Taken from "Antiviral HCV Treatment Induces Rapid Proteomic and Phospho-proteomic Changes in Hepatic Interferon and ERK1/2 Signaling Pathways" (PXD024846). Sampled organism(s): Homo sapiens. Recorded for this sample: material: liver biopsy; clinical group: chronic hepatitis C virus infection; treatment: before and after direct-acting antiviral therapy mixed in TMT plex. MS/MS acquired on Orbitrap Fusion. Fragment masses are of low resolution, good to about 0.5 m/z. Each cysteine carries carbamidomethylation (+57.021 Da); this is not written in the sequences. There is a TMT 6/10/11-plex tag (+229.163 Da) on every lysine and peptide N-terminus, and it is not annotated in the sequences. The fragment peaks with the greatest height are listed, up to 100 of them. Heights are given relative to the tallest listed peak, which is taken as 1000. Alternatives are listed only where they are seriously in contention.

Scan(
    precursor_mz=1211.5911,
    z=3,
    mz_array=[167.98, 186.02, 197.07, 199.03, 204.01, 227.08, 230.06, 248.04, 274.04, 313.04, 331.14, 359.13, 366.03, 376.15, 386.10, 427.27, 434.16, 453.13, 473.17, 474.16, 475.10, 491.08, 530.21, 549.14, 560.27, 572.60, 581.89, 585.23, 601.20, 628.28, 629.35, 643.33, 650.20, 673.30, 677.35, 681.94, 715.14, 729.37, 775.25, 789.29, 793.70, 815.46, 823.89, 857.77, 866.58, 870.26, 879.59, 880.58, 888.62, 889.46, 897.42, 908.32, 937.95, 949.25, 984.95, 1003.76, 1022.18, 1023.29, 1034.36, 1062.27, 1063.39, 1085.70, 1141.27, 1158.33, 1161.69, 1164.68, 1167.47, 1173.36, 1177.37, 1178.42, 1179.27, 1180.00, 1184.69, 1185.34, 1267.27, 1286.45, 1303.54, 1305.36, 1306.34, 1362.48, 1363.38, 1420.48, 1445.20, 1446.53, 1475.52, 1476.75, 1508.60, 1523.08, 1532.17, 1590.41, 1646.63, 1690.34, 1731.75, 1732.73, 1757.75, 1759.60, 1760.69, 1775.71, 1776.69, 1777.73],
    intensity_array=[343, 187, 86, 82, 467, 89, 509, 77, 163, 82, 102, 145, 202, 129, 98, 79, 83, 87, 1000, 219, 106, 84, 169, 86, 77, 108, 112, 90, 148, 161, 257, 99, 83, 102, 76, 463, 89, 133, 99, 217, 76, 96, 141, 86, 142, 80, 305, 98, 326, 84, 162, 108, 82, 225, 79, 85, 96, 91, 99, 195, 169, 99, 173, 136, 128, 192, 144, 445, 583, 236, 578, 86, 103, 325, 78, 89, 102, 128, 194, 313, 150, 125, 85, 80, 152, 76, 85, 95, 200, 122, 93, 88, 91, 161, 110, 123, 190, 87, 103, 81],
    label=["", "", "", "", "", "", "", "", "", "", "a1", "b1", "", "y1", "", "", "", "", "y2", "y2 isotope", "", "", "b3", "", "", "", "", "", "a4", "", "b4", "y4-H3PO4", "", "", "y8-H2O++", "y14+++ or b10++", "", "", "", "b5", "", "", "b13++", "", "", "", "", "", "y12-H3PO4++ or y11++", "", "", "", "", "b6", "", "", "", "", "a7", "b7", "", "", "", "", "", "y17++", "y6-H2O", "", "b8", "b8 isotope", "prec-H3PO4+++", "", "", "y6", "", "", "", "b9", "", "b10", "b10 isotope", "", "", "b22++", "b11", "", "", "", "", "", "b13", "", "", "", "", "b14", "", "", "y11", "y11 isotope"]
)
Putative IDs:
1) ENGVCCLDQGINGLPEFEEGSKTS[+79.9663]PK | 0.55
2) ENGVCCLDQGINGLPEFEEGSKT[+79.9663]SPK | 0.20
3) ENGVCCLDQGINGLPEFEEGS[+79.9663]KTSPK | 0.20
These differ only in where the modification sits.
Protein: Aldehyde oxidase (AOX1, Q06278)
Neutral mass: 3631.751 Da